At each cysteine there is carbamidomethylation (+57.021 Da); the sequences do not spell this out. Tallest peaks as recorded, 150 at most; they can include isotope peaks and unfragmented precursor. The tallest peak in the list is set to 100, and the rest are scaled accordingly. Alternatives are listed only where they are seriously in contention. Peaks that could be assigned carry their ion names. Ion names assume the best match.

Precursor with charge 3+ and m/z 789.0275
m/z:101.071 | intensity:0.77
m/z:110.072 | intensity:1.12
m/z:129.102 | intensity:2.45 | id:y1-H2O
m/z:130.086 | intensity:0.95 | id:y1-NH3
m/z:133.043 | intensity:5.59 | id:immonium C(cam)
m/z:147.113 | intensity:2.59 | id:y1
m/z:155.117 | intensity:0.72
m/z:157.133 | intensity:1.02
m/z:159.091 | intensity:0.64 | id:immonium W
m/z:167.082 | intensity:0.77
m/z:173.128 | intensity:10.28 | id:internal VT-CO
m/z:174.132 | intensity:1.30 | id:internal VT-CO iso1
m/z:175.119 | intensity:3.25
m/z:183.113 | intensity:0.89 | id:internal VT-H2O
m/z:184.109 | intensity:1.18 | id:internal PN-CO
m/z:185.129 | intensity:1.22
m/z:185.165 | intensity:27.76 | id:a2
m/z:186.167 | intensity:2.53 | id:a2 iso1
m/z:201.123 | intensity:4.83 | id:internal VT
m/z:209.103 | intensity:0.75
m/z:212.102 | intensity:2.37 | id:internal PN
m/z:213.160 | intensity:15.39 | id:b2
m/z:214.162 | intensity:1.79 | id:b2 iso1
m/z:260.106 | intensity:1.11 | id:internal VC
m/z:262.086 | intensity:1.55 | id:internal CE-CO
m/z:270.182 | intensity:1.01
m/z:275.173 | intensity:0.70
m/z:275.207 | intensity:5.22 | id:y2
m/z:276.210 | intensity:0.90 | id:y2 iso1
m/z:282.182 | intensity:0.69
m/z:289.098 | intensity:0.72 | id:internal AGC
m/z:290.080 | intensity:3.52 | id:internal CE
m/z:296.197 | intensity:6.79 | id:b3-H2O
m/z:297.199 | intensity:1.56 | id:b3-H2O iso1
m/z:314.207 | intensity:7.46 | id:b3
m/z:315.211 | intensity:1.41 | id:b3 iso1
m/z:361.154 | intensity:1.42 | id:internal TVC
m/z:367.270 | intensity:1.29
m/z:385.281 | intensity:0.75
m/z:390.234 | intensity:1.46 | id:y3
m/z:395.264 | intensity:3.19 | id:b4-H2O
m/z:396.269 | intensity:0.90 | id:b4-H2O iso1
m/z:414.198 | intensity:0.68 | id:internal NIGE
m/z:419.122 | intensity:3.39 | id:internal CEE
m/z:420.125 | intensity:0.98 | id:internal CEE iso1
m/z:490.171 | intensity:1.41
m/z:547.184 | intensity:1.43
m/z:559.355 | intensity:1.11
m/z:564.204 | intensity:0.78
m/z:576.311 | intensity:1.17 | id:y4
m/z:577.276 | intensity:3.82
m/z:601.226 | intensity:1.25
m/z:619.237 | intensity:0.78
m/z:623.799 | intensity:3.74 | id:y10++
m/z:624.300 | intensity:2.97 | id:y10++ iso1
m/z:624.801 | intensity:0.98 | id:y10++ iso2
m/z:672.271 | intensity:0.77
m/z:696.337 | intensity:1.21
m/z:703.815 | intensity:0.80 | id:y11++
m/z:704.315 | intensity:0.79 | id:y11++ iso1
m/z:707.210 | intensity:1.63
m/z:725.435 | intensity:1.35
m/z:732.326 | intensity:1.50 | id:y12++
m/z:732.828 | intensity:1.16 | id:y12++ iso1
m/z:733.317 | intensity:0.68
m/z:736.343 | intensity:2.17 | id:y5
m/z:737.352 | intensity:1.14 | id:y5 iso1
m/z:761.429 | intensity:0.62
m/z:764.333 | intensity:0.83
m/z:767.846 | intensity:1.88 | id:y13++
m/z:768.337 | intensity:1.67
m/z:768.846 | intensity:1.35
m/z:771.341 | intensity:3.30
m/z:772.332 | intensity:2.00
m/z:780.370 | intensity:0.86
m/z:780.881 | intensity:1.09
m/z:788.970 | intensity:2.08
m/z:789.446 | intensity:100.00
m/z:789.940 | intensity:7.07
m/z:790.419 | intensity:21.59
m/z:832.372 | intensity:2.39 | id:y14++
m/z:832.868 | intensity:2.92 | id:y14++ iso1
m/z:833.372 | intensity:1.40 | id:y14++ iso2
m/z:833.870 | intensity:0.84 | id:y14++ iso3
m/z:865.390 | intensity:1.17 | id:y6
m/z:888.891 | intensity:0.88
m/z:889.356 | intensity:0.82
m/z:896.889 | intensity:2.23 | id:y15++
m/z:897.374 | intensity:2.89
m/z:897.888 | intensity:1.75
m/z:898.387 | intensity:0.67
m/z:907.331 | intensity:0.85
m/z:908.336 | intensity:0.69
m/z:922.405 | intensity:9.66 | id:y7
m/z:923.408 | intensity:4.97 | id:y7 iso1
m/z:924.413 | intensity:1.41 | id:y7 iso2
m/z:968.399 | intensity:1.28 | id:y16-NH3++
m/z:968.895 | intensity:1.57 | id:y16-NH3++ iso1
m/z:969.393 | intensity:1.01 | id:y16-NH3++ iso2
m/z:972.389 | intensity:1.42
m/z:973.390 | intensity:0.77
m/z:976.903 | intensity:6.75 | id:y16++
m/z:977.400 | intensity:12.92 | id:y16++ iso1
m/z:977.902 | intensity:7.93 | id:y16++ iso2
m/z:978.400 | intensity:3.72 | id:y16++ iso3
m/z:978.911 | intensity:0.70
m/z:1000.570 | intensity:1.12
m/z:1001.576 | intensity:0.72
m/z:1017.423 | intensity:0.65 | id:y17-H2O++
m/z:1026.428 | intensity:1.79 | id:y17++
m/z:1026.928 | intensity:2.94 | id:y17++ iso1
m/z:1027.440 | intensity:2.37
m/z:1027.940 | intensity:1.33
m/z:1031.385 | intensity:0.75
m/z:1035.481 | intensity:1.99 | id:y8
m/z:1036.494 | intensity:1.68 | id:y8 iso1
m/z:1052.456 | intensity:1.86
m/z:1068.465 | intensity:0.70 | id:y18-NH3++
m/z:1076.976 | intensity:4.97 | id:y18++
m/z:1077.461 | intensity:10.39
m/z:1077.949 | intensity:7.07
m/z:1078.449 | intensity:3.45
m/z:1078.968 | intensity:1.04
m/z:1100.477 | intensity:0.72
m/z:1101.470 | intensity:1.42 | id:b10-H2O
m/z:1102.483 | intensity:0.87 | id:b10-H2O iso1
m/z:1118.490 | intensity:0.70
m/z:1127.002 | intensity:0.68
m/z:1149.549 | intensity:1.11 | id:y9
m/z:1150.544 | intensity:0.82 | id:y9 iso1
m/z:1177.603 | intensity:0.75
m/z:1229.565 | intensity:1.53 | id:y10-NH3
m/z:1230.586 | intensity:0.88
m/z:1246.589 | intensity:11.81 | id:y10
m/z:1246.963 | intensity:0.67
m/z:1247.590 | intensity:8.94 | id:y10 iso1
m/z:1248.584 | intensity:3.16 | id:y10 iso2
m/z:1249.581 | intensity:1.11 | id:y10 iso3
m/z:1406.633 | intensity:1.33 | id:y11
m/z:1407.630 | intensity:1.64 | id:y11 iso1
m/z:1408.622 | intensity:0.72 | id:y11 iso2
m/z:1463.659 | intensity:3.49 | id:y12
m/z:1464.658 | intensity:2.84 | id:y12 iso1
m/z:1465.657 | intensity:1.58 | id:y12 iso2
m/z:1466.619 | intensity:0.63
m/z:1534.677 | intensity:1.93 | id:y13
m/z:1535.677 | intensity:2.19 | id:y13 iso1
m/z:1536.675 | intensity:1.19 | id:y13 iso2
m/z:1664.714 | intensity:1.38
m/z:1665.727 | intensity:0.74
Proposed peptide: LVTVCEEAGCPNIGECWDKK
Confidence: 0.99
Competing matches: -
Mods: only the fixed ones | Calculated mass: 2364.0548 Da | Backbone bonds with an ion: 18 of 19 | Measured neutral mass: 2364.061 Da | Order taken from the database: L1-V2

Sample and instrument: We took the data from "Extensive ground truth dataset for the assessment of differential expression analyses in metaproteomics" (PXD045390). Digest: trypsin. Spectra were acquired by HCD fragmentation; the instrument was Orbitrap Exploris 480.